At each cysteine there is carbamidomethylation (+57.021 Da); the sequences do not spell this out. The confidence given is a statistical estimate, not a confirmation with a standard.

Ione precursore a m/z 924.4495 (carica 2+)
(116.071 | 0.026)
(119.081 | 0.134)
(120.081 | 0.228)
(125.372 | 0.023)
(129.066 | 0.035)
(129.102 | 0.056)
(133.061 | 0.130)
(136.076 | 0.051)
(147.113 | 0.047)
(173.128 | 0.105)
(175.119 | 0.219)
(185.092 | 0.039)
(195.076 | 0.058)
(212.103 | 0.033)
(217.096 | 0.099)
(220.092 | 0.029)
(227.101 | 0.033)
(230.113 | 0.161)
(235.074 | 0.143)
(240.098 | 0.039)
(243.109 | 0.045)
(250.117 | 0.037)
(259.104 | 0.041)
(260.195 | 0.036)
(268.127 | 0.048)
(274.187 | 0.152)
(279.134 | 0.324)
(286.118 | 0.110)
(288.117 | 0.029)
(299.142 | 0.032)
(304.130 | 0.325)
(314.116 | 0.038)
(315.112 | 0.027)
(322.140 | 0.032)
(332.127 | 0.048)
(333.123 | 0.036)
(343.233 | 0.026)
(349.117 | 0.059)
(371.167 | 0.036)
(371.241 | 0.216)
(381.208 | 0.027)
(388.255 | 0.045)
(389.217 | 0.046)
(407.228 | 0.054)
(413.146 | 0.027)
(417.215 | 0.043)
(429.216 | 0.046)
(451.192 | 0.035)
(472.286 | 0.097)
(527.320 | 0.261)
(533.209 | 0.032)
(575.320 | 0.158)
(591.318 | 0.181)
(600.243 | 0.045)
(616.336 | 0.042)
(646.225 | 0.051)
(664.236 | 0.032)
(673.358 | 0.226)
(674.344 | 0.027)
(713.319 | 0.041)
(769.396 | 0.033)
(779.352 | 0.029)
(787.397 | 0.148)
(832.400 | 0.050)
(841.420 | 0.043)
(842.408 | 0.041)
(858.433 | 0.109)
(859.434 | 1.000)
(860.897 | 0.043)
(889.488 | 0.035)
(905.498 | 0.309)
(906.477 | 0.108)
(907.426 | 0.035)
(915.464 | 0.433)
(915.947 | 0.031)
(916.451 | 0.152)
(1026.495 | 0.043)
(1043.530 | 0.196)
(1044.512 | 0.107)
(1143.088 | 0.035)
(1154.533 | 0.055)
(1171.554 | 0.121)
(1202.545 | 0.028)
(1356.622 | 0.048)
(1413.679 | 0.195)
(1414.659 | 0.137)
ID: FSSIGGQQQGANGGSTPVR
Confidence: 99%
Elemental formula: C76H122N26O28 | Calculated mass: 1846.8922 Da | Precursor error: -4.2 ppm | Neutral mass: 1846.884 Da | Stretches of unproven order: F1-S3, G5-Q8, G14-S15
Peak assignments:
175.119,y_1
274.187,y_2
371.241,y_3
472.286,y_4
616.336,y_6
673.358,y_7
787.397,y_8
858.433,y_9
915.464,y_10
1043.530,y_11
1413.679,y_15
322.140,b_3
769.396,y_8-H2O
841.420,y_9-NH3
1026.495,y_11-NH3
1154.533,y_12-NH3
842.408,y_18-NH3^2
217.096,b_2-H2O
304.130,b_3-H2O
417.215,b_4-H2O
915.947,precursor-NH3^2
243.109,internal GGQ
371.167,internal GGQQ
120.081,F immonium

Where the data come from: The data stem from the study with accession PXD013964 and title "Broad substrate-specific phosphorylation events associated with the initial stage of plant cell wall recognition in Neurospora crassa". Organism(s): Neurospora crassa. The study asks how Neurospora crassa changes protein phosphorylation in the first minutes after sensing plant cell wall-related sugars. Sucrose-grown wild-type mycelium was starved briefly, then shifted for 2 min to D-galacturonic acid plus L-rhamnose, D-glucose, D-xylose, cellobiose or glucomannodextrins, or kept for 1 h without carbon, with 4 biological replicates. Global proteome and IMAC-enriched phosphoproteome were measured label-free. Conditions of this sample: strain: FGSC 2489; genotype: wild type; medium: Vogel's salts, pre-grown on 2% sucrose; treatment: glucomannodextrins; dose: 2 mM; time: 2 minute. Proteins were cut into peptides with trypsin. Measured on Q Exactive.